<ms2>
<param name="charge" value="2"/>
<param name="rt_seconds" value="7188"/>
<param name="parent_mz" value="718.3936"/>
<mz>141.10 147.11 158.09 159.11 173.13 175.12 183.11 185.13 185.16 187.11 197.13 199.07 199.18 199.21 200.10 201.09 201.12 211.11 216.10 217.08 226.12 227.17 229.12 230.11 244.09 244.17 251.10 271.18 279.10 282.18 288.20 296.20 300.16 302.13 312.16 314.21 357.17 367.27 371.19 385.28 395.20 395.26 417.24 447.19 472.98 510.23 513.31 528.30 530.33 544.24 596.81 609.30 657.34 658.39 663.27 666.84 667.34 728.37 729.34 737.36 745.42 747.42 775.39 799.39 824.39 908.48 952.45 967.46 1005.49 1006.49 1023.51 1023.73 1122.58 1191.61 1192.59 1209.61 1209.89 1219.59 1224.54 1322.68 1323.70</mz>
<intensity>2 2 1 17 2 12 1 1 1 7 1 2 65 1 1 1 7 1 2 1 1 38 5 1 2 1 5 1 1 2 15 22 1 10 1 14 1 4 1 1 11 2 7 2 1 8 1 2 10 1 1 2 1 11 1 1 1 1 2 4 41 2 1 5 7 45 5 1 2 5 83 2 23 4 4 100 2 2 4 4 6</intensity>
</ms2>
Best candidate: LLSVDYSQIELR
Confidence: almost certain
Modified residues: none
Elemental formula: C64H106N16O21
Intensity explained: 84%
Cleavages seen: 11 of 11
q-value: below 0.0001
Species: Bdellovibrio bacteriovorus
Order not shown by the fragments: none
Fragment annotation:
175.12 → y_1
288.20 → y_2
417.24 → y_3
530.33 → y_4
658.39 → y_5
745.42 → y_6
908.48 → y_7
1023.51 → y_8
1122.58 → y_9
1209.61 → y_10
1322.68 → y_11
227.17 → b_2
314.21 → b_3
528.30 → b_5
158.09 → y_1-17
271.18 → y_2-17
513.31 → y_4-17
1005.49 → y_8-18
1006.49 → y_8-17
1191.61 → y_10-18
1192.59 → y_10-17
296.20 → b_3-18
395.26 → b_4-18
199.18 → a_2
159.11 → int(SV-28)
173.13 → int(LS-28)
183.11 → int(LS-18)
187.11 → int(SV)
201.12 → int(LS)
216.10 → int(SQ)
251.10 → int(YS)
279.10 → int(DY)
302.13 → int(SVD)
371.19 → int(QIE)

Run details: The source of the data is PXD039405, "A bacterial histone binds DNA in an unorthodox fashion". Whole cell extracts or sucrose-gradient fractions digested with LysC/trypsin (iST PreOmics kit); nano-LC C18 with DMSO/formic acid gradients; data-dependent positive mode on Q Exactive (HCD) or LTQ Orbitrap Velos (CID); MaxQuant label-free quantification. Sample conditions: organism: Bdellovibrio bacteriovorus; material: cells; extract: whole cell extract; method: Q Exactive, HCD, 120 min gradient. Protein cleavage by trypsin. The fragmentation method was HCD.